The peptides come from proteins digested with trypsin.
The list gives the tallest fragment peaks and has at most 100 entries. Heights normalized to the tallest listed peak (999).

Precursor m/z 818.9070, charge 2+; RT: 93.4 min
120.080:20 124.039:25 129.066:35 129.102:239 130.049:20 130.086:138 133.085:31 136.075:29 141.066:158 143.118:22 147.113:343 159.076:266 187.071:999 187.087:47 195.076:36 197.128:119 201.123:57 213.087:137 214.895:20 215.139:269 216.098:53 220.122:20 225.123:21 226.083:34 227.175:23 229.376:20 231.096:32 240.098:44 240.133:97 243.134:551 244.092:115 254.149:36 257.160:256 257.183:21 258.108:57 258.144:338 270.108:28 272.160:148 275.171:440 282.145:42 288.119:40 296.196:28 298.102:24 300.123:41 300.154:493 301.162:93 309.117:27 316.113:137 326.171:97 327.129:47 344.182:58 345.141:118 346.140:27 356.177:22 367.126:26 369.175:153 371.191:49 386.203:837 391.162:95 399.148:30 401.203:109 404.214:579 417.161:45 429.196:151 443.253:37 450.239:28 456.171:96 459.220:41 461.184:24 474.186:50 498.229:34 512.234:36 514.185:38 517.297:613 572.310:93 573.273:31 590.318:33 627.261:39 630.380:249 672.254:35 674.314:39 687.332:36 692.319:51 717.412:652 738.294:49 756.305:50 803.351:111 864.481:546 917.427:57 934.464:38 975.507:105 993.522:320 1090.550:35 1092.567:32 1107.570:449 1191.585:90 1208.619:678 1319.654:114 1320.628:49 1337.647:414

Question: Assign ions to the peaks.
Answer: 120.080 immonium F, 129.102 y1-H2O, 130.086 y1-NH3, 147.113 y1, 159.076 a2, 187.071 b2, 201.123 internal SL, 213.087 internal ET-H2O, 215.139 internal EI-CO, 216.098 internal TN, 225.123 internal EI-H2O, 226.083 internal NE-H2O, 227.175 internal LI, 231.096 internal ET, 240.098 internal EQ-H2O, 243.134 internal EI, 244.092 internal NE, 257.160 y2-H2O, 258.108 internal EQ, 258.144 y2-NH3, 272.160 a3, 275.171 y2, 282.145 b3-H2O, 300.154 b3, 326.171 internal IET-H2O, 327.129 internal ETN-H2O, 344.182 internal IET, 345.141 internal ETN, 371.191 internal IEQ, 386.203 y3-H2O, 391.162 internal NEF, 401.203 a4, 404.214 y3, 429.196 b4, 443.253 internal SLIE, 512.234 b5-H2O, 517.297 y4, 627.261 b6-NH3, 630.380 y5, 717.412 y6, 756.305 b7-NH3, 864.481 y7, 975.507 y8-H2O, 993.522 y8, 1107.570 y9, 1191.585 y10-NH3, 1208.619 y10, 1319.654 y11-H2O, 1320.628 y11-NH3, 1337.647 y11

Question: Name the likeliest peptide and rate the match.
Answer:
1) GEIETNEFSLIEQK: high

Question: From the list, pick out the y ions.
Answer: y1, y2, y3, y4, y5, y6, y7, y8, y9, y10 and y11.

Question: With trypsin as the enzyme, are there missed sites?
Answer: Missed sites: 0.

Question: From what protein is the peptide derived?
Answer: ATP synthase subunit alpha (atpA, P55987, Helicobacter pylori), residues 120 to 133.